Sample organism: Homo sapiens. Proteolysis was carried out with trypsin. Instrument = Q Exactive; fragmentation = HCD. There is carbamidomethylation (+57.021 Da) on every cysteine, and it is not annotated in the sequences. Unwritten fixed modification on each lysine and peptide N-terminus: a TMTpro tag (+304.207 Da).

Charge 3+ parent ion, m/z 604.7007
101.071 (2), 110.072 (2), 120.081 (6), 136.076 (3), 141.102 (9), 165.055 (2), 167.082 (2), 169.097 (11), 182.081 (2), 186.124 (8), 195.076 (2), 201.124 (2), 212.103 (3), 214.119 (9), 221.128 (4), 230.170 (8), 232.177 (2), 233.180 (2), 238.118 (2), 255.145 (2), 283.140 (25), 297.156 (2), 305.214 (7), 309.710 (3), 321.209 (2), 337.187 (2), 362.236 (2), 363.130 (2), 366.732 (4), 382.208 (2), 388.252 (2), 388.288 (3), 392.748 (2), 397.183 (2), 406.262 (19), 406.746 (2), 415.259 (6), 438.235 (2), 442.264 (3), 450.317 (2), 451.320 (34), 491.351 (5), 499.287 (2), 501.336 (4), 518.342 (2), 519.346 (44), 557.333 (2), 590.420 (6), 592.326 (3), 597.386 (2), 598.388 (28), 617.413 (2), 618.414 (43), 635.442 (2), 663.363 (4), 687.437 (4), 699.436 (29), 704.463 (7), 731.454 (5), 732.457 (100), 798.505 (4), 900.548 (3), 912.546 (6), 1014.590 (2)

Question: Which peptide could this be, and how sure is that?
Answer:
* TLVNPANVTFK (0.99)

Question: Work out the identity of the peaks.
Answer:
- 451.32: y1
- 598.39: y2
- 699.44: y3
- 798.51: y4
- 912.55: y5
- 406.26: b1
- 519.35: b2
- 618.41: b3
- 732.46: b4
- 900.55: b6
- 1014.59: b7
- 501.34: b2-H2O
- 491.35: a2
- 590.42: a3
- 704.46: a4
- 141.10: internal-PA-CO
- 169.10: internal-PA
- 186.12: internal-VN-CO
- 201.12: internal-VT
- 212.10: internal-NP
- 214.12: internal-VN
- 283.14: internal-NPA
- 382.21: internal-VNPA
- 397.18: internal-NPAN
- 120.08: immonium F
- 305.21: cleaved tag

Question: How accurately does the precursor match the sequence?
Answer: m/z (calc) = 604.7007; error = 0.0 ppm.